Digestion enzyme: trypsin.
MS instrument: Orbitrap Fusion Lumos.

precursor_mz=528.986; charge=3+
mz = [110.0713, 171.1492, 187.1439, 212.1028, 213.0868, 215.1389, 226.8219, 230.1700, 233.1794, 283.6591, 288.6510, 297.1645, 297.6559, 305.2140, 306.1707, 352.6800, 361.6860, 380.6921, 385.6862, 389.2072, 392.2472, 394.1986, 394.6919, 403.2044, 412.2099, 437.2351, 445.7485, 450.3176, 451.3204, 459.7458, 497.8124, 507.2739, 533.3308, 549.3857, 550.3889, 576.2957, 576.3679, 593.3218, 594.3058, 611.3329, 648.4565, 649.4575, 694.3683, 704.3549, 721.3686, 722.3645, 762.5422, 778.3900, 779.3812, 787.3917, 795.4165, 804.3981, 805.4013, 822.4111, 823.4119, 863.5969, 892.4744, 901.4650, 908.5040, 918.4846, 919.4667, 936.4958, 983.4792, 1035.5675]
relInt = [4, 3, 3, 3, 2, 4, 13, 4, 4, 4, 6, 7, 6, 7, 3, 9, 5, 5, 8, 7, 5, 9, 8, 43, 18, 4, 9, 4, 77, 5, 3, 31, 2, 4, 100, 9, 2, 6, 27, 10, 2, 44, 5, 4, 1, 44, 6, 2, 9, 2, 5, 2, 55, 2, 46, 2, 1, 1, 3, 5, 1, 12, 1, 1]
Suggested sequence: [+304.2071]-SDSQTLVVK[+304.2071]
Confidence: near certain
Monoisotopic mass: 1583.9380 Da
Matched intensity: 67%
Cleavages seen: 8 of 8
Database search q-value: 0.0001
Measured neutral mass: 1583.936 Da
Order taken from the database: none
Fragment ions: 187.1439 (int. TL-CO), 215.1389 (int. TL), 305.2140 (whole tag), 392.2472 (b_1), 451.3204 (y_1), 507.2739 (b_2), 550.3889 (y_2), 576.2957 (b_3-H2O), 594.3058 (b_3), 649.4575 (y_3), 694.3683 (a_4), 704.3549 (b_4-H2O), 722.3645 (b_4), 762.5422 (y_4), 795.4165 (a_5), 805.4013 (b_5-H2O), 823.4119 (b_5), 863.5969 (y_5), 908.5040 (a_6), 918.4846 (b_6-H2O), 919.4667 (b_6-NH3), 936.4958 (b_6), 1035.5675 (b_7)